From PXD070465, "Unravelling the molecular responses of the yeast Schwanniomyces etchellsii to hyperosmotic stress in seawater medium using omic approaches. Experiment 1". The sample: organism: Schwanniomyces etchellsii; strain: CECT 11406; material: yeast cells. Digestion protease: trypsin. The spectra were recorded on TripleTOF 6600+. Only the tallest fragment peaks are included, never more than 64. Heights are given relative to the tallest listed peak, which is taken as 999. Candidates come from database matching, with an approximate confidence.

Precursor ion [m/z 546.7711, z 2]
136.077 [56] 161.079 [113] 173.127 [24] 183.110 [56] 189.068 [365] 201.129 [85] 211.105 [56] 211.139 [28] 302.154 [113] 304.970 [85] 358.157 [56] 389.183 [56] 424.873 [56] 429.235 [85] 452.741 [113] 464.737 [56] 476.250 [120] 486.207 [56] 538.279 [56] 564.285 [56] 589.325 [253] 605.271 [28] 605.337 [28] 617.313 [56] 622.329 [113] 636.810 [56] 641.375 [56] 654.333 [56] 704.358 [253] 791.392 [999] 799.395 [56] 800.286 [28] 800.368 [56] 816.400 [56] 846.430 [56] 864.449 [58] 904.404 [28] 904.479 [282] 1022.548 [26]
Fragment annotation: 476.250 is y4 | 589.325 is y5 +L | 704.358 is y6 +D | 791.392 is y7 +S | 904.479 is y8 +I | 452.741 is y8++ | 189.068 is b2 +GM | 302.154 is b3 +I | 389.183 is b4 +S | 486.207 is b5-H2O | 429.235 is int. ISDL
Likeliest peptide: GMISDLATER 99%
Modifications: none | Chemical formula: C44H77N13O17S | Observed mass: 1091.528 Da